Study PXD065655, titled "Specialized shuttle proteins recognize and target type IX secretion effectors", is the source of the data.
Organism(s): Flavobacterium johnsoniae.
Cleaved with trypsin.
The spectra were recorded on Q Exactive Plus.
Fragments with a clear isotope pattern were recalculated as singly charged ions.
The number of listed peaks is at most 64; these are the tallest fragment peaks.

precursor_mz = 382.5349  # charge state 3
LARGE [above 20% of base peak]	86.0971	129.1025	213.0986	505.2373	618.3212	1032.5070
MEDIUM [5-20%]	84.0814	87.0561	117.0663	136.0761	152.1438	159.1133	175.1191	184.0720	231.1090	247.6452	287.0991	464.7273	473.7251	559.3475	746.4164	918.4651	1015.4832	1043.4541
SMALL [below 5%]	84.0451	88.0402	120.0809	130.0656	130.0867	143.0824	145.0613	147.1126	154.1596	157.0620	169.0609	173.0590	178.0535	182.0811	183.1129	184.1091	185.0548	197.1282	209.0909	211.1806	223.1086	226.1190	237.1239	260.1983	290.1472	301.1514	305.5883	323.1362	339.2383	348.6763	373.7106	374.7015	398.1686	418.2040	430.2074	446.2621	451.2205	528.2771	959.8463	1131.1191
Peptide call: IND(+57.02)KLSQDR
Estimated probability: 90%
Chemical formula: C46H80N16O18
Monoisotopic mass: 1144.5837 Da
Error: -0.7 ppm
Intensity explained: 56%
Bond coverage: 8 of 8
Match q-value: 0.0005
Precursor neutral mass: 1144.583 Da
Residues the ladder does not order: none
Identified fragments: 84.0451 (imm. Q-NH3), 84.0814 (imm. K-NH3), 86.0971 (imm. L/I), 87.0561 (imm. N), 88.0402 (imm. D), 175.1191 (y1), 287.0991 (int. ND(+57.02)), 290.1472 (y2), 301.1514 (y5-NH3^2+), 373.7106 (y6^2+), 418.2040 (y3), 451.2205 (y7-NH3^2+), 505.2373 (y4), 528.2771 (b4), 618.3212 (y5), 746.4164 (y6), 918.4651 (y7), 1015.4832 (y8-NH3), 1032.5070 (y8)